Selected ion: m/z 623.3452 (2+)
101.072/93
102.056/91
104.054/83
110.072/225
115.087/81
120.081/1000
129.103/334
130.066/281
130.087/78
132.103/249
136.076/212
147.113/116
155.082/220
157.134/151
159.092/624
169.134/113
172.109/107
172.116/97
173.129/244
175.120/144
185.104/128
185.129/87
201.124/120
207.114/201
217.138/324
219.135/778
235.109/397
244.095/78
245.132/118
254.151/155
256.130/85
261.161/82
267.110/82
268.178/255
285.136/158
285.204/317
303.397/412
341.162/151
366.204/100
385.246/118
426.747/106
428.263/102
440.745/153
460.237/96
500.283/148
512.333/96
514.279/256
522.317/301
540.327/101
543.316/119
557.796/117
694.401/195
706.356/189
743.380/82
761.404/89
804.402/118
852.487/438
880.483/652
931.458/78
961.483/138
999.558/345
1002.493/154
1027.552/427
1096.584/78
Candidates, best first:
1. KRPGTPGWFSI 99%
Mods: none
Formula: C59H88N16O14
Precursor mass error: +7.4 ppm
Backbone bonds with an ion: 6 of 10
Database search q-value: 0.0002
Source protein: Large ribosomal subunit protein uL23m (mRpL23, Q9W021)
Position in protein: 140-150
Observed mass: 1244.676 Da
Residues the ladder does not order: K1-R2, P3-T5, P6-G7
Ion assignments: 120.081 imm(F), 132.103 y_1, 155.082 int(PG), 159.092 imm(W), 201.124 y_2-H2O, 207.114 int(FS-CO), 219.135 y_2, 235.109 int(FS), 256.130 int(PGT), 268.178 b_2-NH3, 285.204 b_2, 341.162 int(PGW), 366.204 y_3, 440.745 b_8++, 512.333 a_5, 514.279 b_9++, 522.317 b_5-H2O, 540.327 b_5, 557.796 b_10++, 694.401 b_7, 706.356 y_6, 852.487 a_8, 880.483 b_8, 961.483 y_9, 999.558 a_9, 1027.552 b_9

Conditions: The origin of the sample is Drosophila melanogaster. Proteolysis: trypsin. Fragment ions were generated by HCD.